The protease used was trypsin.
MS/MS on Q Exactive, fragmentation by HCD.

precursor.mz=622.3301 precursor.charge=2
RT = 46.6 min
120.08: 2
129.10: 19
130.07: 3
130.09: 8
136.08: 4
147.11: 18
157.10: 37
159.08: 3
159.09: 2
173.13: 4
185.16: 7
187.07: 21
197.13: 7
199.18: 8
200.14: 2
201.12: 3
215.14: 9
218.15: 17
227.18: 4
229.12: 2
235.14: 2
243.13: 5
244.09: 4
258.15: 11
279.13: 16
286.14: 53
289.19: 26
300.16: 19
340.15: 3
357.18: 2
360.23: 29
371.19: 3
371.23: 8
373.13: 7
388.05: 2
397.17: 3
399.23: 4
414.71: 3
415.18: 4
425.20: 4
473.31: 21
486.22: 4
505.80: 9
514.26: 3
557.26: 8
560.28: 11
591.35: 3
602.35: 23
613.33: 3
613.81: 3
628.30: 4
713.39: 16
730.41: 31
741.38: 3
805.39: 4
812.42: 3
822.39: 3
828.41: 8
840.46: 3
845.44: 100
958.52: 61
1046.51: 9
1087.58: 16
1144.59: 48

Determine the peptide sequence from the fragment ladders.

The precursor's neutral mass is 1242.646 Da, given m/z 622.3301 and charge 2+.

Start at 19.018 (water plus a proton) and follow the y series from the C-terminus:
y1 147.11: +128.09 = K
y2 218.15: +71.04 = A
y3 289.19: +71.04 = A
y4 360.23: +71.04 = A
y5 473.31: +113.08 = L/I
y6 602.35: +129.04 = E
y7 730.41: +128.06 = Q
y8 845.44: +115.03 = D
y9 958.52: +113.08 = L/I
y10 1087.58: +129.06 = E
y11 1144.59: +57.01 = G
Subtracting the last y ion from MH+: 99.06 = V

b ladder, starting at 1.007 for a proton, read from the N-terminus:
b 157.10: +156.09 = a gap, perhaps R, or G + V
b 286.14: +129.04 = E
b 399.23: +113.09 = L/I
b 514.26: +115.03 = D

The spectrum matches VGELDQELAAAK, whose calculated mass is 1242.646 Da. The mass differences alone cannot distinguish L from I.

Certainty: firm, 99%
Labelled peaks: 129.10: a2, 130.09: y1-NH3, 147.11: y1, 157.10: b2, 159.08: internal GE-CO, 187.07: internal GE, 200.14: y2-H2O, 201.12: y2-NH3, 215.14: internal EL-CO, 218.15: y2, 229.12: internal LD, 243.13: internal EL, 244.09: internal DQ, 258.15: a3, 286.14: b3, 289.19: y3, 300.16: internal GEL, 360.23: y4, 371.23: a4, 373.13: internal DQE, 399.23: b4, 414.71: y8-NH3^2, 415.18: internal GELD, 473.31: y5, 486.22: internal ELDQ, 514.26: b5, 602.35: y6, 613.33: prec-H2O^2, 613.81: prec-NH3^2, 713.39: y7-NH3, 730.41: y7, 828.41: y8-NH3, 845.44: y8, 958.52: y9, 1087.58: y10, 1144.59: y11